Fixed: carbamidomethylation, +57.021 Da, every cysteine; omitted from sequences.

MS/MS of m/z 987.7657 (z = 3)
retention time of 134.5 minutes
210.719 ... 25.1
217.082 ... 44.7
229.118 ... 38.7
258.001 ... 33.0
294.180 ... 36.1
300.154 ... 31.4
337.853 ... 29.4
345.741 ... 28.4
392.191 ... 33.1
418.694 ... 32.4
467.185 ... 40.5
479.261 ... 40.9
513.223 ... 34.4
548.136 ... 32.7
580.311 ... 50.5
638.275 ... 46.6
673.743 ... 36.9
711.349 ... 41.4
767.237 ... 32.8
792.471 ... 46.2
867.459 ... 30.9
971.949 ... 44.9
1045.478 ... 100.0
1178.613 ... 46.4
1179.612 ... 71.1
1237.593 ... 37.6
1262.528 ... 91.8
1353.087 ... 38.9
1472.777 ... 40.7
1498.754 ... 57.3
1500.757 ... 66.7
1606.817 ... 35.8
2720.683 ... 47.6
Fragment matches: 1045.478 = y10, 1262.528 = y12, 580.311 = y5, 638.275 = b6-NH3, 711.349 = y6, 479.261 = y4, 229.118 = b2, 294.180 = y2, 867.459 = b8
Peptide: DLSPQNLVDCVSENQGCGGGYMTNAFK, probability 90%
Elemental formula: C122H189N35O45S3
Precursor error: +0.5 ppm
Bond coverage: 8 of 26
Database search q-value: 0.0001
Protein match: Cathepsin K (CTSK, A0A671VMA2)
Position in protein: 162-188
Precursor neutral mass: 2960.275 Da
Residues the ladder does not order: D1-L2, S3-V8, D9-Q15, G16-C17, G18-Y21, N24-A25, F26-K27

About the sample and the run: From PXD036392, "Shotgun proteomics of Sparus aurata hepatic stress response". The origin of the sample is Sparus aurata. The sample: material: liver; trial: net handling; time: 45 days. The protein sample was treated with trypsin for digestion. Acquired on Q Exactive.